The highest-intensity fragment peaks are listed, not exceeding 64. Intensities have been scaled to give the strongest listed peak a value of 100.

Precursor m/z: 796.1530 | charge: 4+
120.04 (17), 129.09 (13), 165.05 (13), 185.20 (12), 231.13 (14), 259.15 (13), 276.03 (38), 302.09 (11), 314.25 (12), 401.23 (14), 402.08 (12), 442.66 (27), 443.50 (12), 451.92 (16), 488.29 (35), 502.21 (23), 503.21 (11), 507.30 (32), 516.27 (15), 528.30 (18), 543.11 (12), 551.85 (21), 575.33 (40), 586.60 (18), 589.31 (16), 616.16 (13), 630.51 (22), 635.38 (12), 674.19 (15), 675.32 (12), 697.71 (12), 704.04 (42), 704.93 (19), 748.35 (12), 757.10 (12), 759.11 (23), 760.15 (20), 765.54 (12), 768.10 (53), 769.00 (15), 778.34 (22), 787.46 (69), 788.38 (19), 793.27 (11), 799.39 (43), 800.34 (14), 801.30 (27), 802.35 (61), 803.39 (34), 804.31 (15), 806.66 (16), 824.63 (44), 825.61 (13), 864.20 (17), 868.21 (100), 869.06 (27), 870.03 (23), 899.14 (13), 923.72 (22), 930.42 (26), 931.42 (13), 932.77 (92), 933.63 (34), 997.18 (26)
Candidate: M[+15.9949]KLVSPETEASEESLQFSLEKPTTAERK
How sure: near certain, 99%
Modifications: oxidation on M1
Elemental formula: C136H225N35O50S
Calculated monoisotopic mass: 3180.5860 Da
Mass error: -1.0 ppm
Intensity explained: 48%
Backbone bonds with an ion: 15 of 27
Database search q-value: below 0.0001
Residues whose order the peaks leave open: M1-K2, L3-V4, P6-E7, S14-Q16, S18-E20, P22-T24, A25-K28
Interpreted peaks:
120.04	F immonium
276.03	b2
401.23	b7++
451.92	b8++
488.29	b4
503.21	y4
516.27	b9++
551.85	b10++
575.33	b5
630.51	y11++
704.04	y12++
768.10	b14++ or y13++
801.30	b7
802.35	y7
803.39	y7 M+1
824.63	y14++ or b15++
868.21	y15++
930.42	y8
931.42	y8 M+1
932.77	y16++
997.18	y17++

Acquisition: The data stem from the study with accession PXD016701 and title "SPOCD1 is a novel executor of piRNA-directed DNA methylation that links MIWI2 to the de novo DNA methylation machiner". The biological source of the sample is Mus musculus. The study asks how the piRNA-guided protein MIWI2 directs de novo DNA methylation of young transposable elements in male foetal germ cells. Anti-HA affinity purifications from foetal testes of mice carrying HA-tagged SPOCD1 were compared with the same purification from wild-type testes to find SPOCD1-associated proteins, with lysates treated with benzonase. Cleaved with trypsin. Data were collected with HCD fragmentation on Orbitrap Fusion Lumos. Expect fragment mass errors of up to 0.5 m/z.